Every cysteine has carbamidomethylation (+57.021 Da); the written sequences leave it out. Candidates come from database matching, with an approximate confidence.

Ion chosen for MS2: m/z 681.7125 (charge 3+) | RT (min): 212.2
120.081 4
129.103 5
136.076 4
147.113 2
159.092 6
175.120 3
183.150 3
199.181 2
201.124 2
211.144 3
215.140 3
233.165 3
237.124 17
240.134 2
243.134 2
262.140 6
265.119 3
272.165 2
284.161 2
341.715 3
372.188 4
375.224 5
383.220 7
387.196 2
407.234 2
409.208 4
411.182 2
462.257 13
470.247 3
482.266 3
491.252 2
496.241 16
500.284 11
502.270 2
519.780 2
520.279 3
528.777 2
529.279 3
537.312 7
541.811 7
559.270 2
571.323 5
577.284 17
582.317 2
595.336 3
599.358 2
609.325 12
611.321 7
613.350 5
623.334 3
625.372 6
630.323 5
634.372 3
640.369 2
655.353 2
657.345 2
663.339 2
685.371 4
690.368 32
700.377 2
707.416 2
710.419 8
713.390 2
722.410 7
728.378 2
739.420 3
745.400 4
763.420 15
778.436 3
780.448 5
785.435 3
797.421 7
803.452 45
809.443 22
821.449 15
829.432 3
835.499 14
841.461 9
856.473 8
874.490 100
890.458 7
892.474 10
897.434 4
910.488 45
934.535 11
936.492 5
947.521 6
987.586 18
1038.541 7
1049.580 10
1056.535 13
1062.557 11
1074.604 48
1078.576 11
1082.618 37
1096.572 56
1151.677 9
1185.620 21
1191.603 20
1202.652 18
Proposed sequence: KQDKPIMQSIALLDSLDK
Estimated confidence: confident
PTMs: none
Calculated monoisotopic mass: 2042.1082 Da
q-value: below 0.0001
Organism: Toxoplasma gondii
Residues the ladder does not order: K1-D3, P5-I6
Fragment assignments:
147.113 y1
262.140 y2
375.224 y3
462.257 y4
577.284 y5
690.368 y6
803.452 y7
874.490 y8
1074.604 y10
1202.652 y11
372.188 b3
500.284 b4
710.419 b6
841.461 b7
528.777 b9++
129.103 y1-H2O
559.270 y5-H2O
785.435 y7-H2O
856.473 y8-H2O
763.420 y14-H2O++
240.134 b2-NH3
1038.541 b9-H2O
519.780 b9-H2O++
183.150 int(PI-CO)
201.124 int(SI)
211.144 int(PI)
470.247 int(PIMQ)
520.279 b9-H2O++ isotope

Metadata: The study covers Homo sapiens and Toxoplasma gondii RH. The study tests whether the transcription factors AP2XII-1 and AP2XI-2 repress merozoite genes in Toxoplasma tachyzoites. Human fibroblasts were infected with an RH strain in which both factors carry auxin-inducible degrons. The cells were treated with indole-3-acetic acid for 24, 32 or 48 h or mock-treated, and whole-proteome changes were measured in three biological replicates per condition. Conditions of this sample: strain: RH AP2XII-1 mAID / AP2XI-2 mAID; material: infected human foreskin fibroblast cells; genotype: AP2XII-1 and AP2XI-2 conditional double knockdown (auxin-inducible degron); treatment: indole-3-acetic acid (AP2 depletion); time: 48 h; medium: DMEM with 10% fetal bovine serum. Enzyme used for proteolysis: trypsin. Instrument used: Q Exactive HF.